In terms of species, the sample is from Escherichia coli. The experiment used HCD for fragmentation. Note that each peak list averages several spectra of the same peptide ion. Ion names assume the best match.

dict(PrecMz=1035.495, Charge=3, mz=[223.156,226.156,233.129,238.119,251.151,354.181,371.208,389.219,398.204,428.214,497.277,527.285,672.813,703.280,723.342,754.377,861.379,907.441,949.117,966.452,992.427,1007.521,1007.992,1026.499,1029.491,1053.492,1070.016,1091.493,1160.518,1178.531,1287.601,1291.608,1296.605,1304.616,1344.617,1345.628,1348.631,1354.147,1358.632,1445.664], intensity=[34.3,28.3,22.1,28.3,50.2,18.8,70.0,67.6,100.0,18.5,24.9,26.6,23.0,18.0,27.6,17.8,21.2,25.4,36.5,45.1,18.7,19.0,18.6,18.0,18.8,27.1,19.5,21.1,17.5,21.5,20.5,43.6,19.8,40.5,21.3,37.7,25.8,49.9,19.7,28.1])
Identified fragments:
398.204,y3+
371.208,b3-H2O+
389.219,b3+
251.151,HI internal
1354.147,b25++
966.452,y8+
1291.608,b11+
1304.616,b24++
1345.628,b25-NH3++
223.156,HI-CO internal
226.156,b2+
1445.664,b13+
723.342,b13++
1053.492,y9+
1348.631,b12+
907.441,y17++
497.277,y4+
672.813,y12++
1178.531,b10+
1344.617,y12+
861.379,b7+
1091.493,b9+
1287.601,y11+
1358.632,y25++
1070.016,b20++
1029.491,p-H2O+++
992.427,b8+
703.280,PEMDMV internal
1026.499,b19++
754.377,y6+
1160.518,b10-H2O+
Top hit: KPYPEMDMVSIGPTITGPHSPDEQVHIE
Chance of being right: 99%
Also possible: none in contention
Theoretical neutral mass: 3103.4631 Da; Intensity explained: 83%; Backbone bonds with an ion: 16 of 27; Taxon: Escherichia coli